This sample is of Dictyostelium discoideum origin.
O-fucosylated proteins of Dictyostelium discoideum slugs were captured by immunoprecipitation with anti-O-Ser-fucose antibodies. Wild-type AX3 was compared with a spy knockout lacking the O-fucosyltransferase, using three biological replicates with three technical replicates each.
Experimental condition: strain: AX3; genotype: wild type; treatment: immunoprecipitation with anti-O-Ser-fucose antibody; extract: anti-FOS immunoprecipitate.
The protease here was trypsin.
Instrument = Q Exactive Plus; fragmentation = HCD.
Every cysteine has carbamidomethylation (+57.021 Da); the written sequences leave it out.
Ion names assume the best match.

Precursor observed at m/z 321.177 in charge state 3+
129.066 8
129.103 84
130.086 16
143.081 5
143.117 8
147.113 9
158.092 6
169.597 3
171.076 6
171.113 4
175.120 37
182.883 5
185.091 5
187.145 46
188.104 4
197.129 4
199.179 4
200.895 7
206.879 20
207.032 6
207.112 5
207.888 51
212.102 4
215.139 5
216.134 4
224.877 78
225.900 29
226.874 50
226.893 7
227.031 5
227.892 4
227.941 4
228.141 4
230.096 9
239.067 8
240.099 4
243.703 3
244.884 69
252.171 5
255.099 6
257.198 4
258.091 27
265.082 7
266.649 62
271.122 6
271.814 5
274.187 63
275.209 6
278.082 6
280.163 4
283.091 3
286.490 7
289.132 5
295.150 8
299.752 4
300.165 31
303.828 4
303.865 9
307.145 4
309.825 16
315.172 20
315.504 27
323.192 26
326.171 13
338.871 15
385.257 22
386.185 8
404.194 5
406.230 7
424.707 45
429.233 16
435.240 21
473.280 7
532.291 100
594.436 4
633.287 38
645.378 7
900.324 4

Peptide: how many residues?
Number of residues: 8.

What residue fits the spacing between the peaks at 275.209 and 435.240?
The spacing of 160.031 matches cysteine (C) with carbamidomethylation, whose residue mass is 160.031.

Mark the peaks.
532.291: y4
129.103: y1-H2O
266.649: y4++
315.504: precursor-NH3+++
323.192: y5++
435.240: y3
315.172: precursor-H2O+++
130.086: y1-NH3
147.113: y1
386.185: int PCK
645.378: y5
275.209: y2
188.104: a2
257.198: y2-H2O

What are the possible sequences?
* NTTIPCKK	98%

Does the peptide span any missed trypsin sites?
1 missed: after K7.

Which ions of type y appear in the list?
y1, y2, y3, y4 and y5.

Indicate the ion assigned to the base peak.
Assignment for m/z 532.291: y4, i.e. the last 4 residues (PCKK), charge 1+.